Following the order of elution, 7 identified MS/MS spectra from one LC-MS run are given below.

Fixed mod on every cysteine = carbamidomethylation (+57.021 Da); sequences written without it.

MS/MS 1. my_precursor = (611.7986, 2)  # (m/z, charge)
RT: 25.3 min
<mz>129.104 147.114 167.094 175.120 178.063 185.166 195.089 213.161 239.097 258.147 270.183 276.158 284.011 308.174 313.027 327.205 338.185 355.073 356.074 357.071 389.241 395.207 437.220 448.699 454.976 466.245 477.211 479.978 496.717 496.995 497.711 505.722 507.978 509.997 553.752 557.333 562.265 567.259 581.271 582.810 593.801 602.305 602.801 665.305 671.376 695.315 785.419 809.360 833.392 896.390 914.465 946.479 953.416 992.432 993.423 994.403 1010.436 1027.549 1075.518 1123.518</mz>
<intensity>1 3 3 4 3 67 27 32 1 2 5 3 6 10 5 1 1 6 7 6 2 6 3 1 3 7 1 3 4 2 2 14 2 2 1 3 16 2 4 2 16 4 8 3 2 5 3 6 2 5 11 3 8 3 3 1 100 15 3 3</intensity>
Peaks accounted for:
ion	m/z
y1	175.120
y2	338.185
y3	395.207
y4	466.245
y5	581.271
y6	695.315
y7	809.360
y8	896.390
y8 2+	448.699
y9	953.416
y9 2+	477.211
y10	1010.436
y10 2+	505.722
y11	1123.518
y11 2+	562.265
b2	213.161
b3	270.183
b4	327.205
y10-H2O	992.432
y10-H2O 2+	496.717
y11-NH3 2+	553.752
a2	185.166
Peptide candidates:
1) VIGGSNNDAGYR, probability 99%
PTMs: none

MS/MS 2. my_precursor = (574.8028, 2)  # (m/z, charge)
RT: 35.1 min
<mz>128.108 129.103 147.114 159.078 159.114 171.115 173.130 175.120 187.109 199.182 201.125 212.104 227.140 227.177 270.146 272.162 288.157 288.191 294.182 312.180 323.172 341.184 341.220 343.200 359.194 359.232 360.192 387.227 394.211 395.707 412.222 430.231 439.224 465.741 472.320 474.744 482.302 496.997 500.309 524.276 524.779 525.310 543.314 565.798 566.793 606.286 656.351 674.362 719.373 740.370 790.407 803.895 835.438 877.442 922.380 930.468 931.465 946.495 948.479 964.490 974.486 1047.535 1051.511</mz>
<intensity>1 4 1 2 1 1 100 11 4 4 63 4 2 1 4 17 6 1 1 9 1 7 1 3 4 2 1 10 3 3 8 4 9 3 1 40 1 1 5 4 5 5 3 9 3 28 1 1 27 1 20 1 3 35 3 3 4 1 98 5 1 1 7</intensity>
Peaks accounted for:
ion	m/z
y1	175.120
y2	312.180
y4	606.286
y5	719.373
y5 2+	360.192
y6	790.407
y6 2+	395.707
y7	877.442
y7 2+	439.224
y8	948.479
y8 2+	474.744
y9	1047.535
y9 2+	524.276
b2	201.125
b3	272.162
b4	359.194
b5	430.231
b6	543.314
b7	674.362
b9	974.486
y8-H2O	930.468
y8-H2O 2+	465.741
b4-H2O	341.184
b5-H2O	412.222
b6-H2O	525.310
b7-H2O	656.351
a2	173.130
a9	946.495
parent-H2O 2+	565.798
internal AS	159.078
internal VA	171.115
internal ASAL	343.200
y9 2+ isotope	524.779
Peptide candidates:
1) TVASALMYHR, probability 99%
PTMs: none

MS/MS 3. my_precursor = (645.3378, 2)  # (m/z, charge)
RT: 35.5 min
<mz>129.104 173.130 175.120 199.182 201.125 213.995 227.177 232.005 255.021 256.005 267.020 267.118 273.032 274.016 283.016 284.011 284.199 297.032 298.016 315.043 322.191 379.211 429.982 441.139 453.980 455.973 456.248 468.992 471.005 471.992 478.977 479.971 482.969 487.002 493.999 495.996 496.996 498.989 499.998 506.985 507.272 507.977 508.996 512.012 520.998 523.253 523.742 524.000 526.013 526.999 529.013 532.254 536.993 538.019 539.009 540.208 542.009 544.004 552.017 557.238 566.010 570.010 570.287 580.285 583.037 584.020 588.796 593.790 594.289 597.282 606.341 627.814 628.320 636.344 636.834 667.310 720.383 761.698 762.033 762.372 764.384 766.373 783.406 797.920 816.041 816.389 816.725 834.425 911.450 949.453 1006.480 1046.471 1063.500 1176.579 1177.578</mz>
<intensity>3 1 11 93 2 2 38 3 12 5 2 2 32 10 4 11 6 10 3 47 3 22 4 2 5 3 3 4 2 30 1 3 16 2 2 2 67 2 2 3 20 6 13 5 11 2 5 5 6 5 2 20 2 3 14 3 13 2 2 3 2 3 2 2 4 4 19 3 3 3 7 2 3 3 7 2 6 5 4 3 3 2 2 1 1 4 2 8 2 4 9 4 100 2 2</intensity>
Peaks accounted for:
ion	m/z
y1	175.120
y2	322.191
y3	379.211
y4	507.272
y5	606.341
y6	720.383
y7	834.425
y8	949.453
y9	1006.480
y10	1063.500
y10 2+	532.254
y11	1176.579
y11 2+	588.796
b2	227.177
b3	284.199
b5	456.248
b6	570.287
b8	783.406
y10-NH3	1046.471
y10-H2O 2+	523.253
y10-NH3 2+	523.742
y11-NH3 2+	580.285
b7-NH3	667.310
b8-NH3	766.373
a2	199.182
y11 isotope	1177.578
Peptide candidates:
1) LIGGDNNVQGFR, probability 99%
PTMs: none

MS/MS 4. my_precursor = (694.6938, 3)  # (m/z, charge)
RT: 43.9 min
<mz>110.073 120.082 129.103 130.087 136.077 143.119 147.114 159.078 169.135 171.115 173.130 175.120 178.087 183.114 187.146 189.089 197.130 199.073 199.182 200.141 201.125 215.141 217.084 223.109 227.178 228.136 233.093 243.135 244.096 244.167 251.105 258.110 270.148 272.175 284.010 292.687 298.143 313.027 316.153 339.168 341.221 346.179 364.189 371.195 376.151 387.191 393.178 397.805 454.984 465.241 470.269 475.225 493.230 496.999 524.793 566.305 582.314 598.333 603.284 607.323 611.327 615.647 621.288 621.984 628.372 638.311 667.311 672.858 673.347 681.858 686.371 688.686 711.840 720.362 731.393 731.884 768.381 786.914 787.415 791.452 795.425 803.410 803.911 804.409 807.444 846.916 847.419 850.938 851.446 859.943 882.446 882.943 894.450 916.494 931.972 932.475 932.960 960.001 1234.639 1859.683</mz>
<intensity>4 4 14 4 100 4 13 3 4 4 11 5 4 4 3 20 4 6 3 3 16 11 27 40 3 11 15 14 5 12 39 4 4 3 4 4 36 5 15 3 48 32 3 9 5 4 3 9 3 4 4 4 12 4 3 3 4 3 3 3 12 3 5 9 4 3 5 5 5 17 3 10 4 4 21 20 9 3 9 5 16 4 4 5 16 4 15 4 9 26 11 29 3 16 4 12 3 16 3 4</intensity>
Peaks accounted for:
ion	m/z
y1	147.114
y2	244.167
y3	341.221
y3 2+	171.115
y4	470.269
y5	607.323
y7	807.444
y9 2+	524.793
y10 2+	582.314
y11	1234.639
y12 2+	681.858
y13 2+	731.393
y14 2+	795.425
y15 2+	859.943
y16 2+	916.494
y16 3+	611.327
y17 2+	960.001
b2	251.105
b3	364.189
b4	493.230
b5	621.288
b6	720.362
y1-H2O	129.103
y1-NH3	130.087
y12-H2O 2+	672.858
y12-NH3 2+	673.347
y14-NH3 2+	786.914
y15-H2O 2+	850.938
b2-H2O	233.093
b3-H2O	346.179
b4-H2O	475.225
b5-H2O	603.284
a2	223.109
a4	465.241
parent-H2O 3+	688.686
internal SL-CO	173.130
internal SL-H2O	183.114
internal QV-CO	200.141
internal SL	201.125
internal LE-CO	215.141
internal QV	228.136
internal LE	243.135
internal DQ	244.096
internal EQ	258.110
internal LEQ	371.195
imm H	110.073
imm Y	136.077
Peptide candidates:
1) YSLEQVQADQISLHEPPK, probability 99%
PTMs: none

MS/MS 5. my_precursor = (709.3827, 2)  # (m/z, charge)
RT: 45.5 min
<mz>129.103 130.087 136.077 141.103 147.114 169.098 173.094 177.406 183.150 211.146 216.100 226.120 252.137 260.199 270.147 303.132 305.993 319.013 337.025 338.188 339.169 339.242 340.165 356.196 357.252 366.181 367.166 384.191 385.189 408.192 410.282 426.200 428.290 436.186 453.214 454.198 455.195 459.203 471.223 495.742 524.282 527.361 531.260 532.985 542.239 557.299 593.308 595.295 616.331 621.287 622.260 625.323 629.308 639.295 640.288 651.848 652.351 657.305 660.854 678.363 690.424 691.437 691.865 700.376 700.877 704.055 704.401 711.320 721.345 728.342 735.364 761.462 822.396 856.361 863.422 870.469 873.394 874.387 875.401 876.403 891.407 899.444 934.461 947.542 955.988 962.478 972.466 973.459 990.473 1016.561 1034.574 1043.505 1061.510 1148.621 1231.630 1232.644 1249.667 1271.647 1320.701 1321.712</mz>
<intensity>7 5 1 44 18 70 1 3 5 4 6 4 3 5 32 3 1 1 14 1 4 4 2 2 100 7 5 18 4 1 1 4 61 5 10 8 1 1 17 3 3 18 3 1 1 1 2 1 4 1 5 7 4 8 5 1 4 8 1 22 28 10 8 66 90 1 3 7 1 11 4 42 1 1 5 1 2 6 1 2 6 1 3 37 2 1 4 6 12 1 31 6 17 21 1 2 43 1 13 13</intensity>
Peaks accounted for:
ion	m/z
y1	147.114
y2	260.199
y3	357.252
y4	428.290
y5	527.361
y6	690.424
y7	761.462
y8	947.542
y9	1034.574
y10	1148.621
y11	1249.667
y12	1320.701
y12 2+	660.854
b2	169.098
b3	270.147
b4	384.191
b5	471.223
b6	657.305
b7	728.342
b8	891.407
b9	990.473
b10	1061.510
b12	1271.647
y1-H2O	129.103
y1-NH3	130.087
y3-H2O	339.242
y4-H2O	410.282
y9-H2O	1016.561
y11-NH3	1232.644
y11-H2O 2+	616.331
y12-H2O 2+	651.848
b3-H2O	252.137
b4-H2O	366.181
b4-NH3	367.166
b5-H2O	453.214
b5-NH3	454.198
b6-H2O	639.295
b7-NH3	711.320
b8-H2O	873.394
b8-NH3	874.387
b9-H2O	972.466
b10-H2O	1043.505
a2	141.103
a4	356.196
a6	629.308
a9	962.478
parent-H2O 2+	700.376
internal AT	173.094
internal PL-CO	183.150
internal PL	211.146
internal TN	216.100
internal TNS	303.132
internal NSWA	459.203
imm Y	136.077
parent-H2O 2+ isotope	700.877
y12 isotope	1321.712
Peptide candidates:
1) PATNSWAYVAPLK, probability 99%
PTMs: none

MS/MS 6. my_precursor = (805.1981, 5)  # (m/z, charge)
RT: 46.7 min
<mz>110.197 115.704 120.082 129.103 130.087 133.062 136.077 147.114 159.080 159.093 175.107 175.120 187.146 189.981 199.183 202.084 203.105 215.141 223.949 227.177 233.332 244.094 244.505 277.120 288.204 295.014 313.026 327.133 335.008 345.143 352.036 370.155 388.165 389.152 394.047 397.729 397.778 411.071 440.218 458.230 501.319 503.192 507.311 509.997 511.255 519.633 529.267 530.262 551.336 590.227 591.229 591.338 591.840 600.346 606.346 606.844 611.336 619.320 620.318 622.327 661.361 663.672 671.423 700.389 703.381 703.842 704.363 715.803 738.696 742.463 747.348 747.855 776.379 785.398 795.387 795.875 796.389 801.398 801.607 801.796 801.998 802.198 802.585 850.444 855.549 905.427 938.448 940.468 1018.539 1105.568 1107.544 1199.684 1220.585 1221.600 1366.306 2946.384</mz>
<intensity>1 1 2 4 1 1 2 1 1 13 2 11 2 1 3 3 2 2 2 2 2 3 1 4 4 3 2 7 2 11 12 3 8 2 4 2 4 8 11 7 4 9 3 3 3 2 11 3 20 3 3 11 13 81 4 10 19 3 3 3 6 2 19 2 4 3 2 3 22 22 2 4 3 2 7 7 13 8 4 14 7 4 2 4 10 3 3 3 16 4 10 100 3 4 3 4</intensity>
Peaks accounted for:
ion	m/z
y1	175.120
y2	288.204
y6	703.381
y7	850.444
y9	1018.539
y10	1105.568
y11	1220.585
y12 2+	703.842
y13 2+	747.348
y14-H2O 2+	795.387
y14-NH3 2+	795.875
parent-H2O 5+	801.607
parent-NH3 5+	801.796
imm F	120.082
imm Y	136.077
imm W	159.093
y13 2+ isotope	747.855
parent-NH3 5+ isotope	801.998
parent-NH3 5+ 2nd isotope	802.198
Peptide candidates:
1) SRDSLREQTLSKQTYHKEARNSWDSPAFSNDVIR, probability 90%
PTMs: none

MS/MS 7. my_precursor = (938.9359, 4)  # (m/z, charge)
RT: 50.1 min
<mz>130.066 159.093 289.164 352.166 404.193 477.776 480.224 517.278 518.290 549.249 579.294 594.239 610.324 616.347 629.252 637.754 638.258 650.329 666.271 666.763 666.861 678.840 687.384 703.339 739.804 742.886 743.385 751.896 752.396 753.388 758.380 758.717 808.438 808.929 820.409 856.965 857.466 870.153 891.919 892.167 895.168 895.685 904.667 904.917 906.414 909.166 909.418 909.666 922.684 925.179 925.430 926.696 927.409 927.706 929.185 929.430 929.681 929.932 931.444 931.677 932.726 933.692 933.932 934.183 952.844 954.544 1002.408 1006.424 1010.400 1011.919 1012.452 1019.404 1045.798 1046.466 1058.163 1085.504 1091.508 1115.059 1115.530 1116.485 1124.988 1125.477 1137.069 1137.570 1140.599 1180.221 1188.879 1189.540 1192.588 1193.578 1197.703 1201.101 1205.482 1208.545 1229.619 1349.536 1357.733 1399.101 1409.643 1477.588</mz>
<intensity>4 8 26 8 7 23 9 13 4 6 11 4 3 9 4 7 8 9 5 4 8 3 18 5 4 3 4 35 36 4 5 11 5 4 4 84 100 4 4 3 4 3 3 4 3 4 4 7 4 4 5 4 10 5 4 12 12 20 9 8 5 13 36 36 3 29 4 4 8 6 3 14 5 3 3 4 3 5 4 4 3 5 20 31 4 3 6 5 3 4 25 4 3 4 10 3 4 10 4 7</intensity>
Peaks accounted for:
ion	m/z
y2	289.164
y3	404.193
y4	517.278
y5	616.347
y6	687.384
y9	954.544
y9 2+	477.776
y15 2+	751.896
y16 2+	808.438
y17 2+	856.965
b29 3+	1046.466
y15-H2O 2+	742.886
y15-NH3 2+	743.385
b11-H2O 2+	638.258
internal PAGHGE	549.249
imm W	159.093
y15 2+ isotope	752.396
y17 2+ isotope	857.466
Peptide candidates:
1) [Acetyl]-HQVACYSCTSGQWSSVCPLPAGHGEPGIAVLDNR, probability 90%
PTMs: acetylation on the N-terminus

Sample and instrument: The sample derives from Homo sapiens. The data were collected using HCD fragmentation.